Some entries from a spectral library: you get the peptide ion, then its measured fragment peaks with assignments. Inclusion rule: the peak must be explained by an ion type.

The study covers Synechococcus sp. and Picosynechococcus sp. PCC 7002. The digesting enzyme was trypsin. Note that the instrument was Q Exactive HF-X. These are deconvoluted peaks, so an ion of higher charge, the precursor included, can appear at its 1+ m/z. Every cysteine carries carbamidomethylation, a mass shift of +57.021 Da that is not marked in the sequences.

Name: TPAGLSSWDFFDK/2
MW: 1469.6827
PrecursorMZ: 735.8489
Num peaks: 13
242.150 21 a3
252.134 45 b3-H2O
270.145 43 b3
309.155 26 b4-H2O
327.165 43 b4
409.208 37 y3
422.234 26 b5-H2O
556.275 38 y4
671.300 24 y5
685.329 23 y12^2
1031.432 85 y8
1201.555 100 y10
1272.573 65 y11
Est. probability: 0.99

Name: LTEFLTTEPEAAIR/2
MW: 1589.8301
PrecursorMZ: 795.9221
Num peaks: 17
213.087 7 TE-H2O internal
215.139 15 b2
231.097 11 TE internal
277.117 8 EF internal
326.170 19 b3-H2O
344.181 14 b3
378.166 14 TEF internal
430.279 10 y4
473.238 8 b4-H2O
491.247 13 b4
656.374 67 y6
785.406 14 y7
886.459 53 y8
987.509 100 y9
1100.591 33 y10
1247.651 27 y11
1376.701 9 y12
Est. probability: 0.99